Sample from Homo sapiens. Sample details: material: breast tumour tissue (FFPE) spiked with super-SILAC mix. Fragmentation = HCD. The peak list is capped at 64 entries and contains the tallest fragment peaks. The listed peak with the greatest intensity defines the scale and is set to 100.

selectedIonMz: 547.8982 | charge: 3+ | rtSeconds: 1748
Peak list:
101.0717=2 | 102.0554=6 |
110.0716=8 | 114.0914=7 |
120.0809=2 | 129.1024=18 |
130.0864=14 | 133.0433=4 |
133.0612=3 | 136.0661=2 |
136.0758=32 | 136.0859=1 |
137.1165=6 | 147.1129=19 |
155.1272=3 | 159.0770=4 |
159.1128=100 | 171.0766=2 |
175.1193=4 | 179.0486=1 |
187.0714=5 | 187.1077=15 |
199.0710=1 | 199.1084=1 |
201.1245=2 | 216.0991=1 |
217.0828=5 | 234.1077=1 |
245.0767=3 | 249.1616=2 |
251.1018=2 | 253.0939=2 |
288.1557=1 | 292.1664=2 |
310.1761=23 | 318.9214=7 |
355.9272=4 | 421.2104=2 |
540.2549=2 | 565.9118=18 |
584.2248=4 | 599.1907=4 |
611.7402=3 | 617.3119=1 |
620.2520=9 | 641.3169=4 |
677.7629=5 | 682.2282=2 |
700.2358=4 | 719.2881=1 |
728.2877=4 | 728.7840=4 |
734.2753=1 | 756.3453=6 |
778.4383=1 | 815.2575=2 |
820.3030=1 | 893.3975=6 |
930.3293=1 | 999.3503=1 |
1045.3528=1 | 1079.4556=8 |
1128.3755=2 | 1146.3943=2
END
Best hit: SVTN(deam)C(cam)GEHDTTEYK (confidence 0.99)
PTMs: deamidation on N4 and carbamidomethylation on C5 | Elemental formula: C66H100N18O29S | Monoisotopic mass: 1640.6624 Da | Species: Homo sapiens | Stretches of unproven order: S1-V2, G6-E7, T10-E12
Labelled peaks: y1 +K = 147.1129, y2 +Y = 310.1761, y5 +TTE = 641.3169, y6 +D = 756.3453, y7 +H = 893.3975, y9 +GE = 1079.4556, y10^2+ +C(cam) = 620.2520, y11^2+ +N(deam) = 677.7629, y12^2+ +T = 728.2877, b2 +SV = 187.1077, b3 +T = 288.1557, y1-18 = 129.1024, y1-17 = 130.0864, y2-18 = 292.1664, y3-18 = 421.2104, y10-17^2+ = 611.7402, y12-18^2+ = 719.2881, a2 = 159.1128, int(GE-28) = 159.0770, int(GE) = 187.0714, int(TN(deam)-18) = 199.0710, int(VT) = 201.1245, int(TN(deam)) = 217.0828, int(HD) = 253.0939, imm. E = 102.0554, imm. H = 110.0716, imm. C(cam) = 133.0433, imm. Y = 136.0758, y12^2+ M+1 = 728.7840